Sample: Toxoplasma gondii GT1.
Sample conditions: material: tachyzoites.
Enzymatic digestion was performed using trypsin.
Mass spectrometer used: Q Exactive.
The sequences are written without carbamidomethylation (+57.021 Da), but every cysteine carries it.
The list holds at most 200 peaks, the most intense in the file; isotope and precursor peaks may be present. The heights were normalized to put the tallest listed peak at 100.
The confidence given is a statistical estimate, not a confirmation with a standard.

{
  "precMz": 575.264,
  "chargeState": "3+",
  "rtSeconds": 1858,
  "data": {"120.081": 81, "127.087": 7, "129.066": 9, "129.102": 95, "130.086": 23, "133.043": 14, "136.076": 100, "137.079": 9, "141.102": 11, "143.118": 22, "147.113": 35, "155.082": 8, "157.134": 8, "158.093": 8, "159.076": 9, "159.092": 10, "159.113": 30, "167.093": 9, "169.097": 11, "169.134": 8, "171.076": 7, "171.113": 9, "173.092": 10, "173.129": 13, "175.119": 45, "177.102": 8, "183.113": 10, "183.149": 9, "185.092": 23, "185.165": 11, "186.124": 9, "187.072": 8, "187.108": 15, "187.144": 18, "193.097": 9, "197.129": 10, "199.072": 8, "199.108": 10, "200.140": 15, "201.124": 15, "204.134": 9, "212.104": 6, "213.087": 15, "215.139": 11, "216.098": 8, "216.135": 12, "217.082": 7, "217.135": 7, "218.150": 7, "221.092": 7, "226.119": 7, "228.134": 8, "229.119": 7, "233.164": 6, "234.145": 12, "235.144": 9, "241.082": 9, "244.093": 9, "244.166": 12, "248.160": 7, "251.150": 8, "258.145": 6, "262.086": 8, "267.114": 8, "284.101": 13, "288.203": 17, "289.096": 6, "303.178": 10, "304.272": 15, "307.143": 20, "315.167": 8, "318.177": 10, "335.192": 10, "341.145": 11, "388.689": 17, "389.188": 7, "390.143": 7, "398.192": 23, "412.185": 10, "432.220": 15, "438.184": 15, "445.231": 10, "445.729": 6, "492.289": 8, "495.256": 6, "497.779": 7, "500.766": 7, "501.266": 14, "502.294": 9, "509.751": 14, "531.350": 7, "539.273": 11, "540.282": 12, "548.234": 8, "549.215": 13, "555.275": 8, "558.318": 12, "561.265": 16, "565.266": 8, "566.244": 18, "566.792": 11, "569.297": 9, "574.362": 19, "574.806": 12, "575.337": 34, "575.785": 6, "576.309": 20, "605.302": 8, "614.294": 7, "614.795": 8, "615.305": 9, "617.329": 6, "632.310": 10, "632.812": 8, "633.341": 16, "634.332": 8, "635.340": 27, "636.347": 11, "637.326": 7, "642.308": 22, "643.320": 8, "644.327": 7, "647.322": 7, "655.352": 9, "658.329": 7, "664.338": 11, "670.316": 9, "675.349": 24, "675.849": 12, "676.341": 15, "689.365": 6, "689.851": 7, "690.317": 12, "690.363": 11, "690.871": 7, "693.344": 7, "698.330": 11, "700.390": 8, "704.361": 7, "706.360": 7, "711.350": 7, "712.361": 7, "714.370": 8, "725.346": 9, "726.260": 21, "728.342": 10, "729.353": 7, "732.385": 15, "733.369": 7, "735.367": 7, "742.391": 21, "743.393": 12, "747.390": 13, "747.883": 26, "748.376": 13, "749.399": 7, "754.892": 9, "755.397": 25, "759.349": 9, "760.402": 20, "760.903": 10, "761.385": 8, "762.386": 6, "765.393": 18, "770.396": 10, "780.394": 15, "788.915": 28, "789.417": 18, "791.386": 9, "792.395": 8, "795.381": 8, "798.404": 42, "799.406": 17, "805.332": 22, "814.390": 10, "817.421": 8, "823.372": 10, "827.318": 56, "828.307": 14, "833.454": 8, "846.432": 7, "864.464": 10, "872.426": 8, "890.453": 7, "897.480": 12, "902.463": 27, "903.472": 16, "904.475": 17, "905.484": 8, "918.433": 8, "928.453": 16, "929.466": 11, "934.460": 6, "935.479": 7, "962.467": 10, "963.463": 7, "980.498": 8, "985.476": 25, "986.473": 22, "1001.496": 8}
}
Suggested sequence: KYITEYVTCQMCK - high, 99%
Mods: only the fixed ones | Calculated mass: 1722.7779 Da | Cleavages seen: 7 of 12 | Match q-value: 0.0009 | Source protein: Putative eukaryotic initiation factor-2 beta (TGGT1_235540, A0A125YH35) | Residues: 170-182 | Organism: Toxoplasma gondii | Observed mass: 1722.770 Da
Peak identities: 136.076 Imm-Y; 129.102 y1-18; 827.318 y6; 798.404 b6; 147.113 y1; 635.340 b5; 130.086 y1-17; 307.143 y2; 566.244 y4; 799.406 b6 iso1; 438.184 y3; 780.394 b6-18; 133.043 Imm-C(cam); 549.215 y4-17; 897.480 b7; 636.347 b5 iso1; 318.177 b5^2; 137.079 Imm-Y iso1; 980.498 b8-18; 548.234 y4-18; 390.143 internal-TCQ; 617.329 b5-18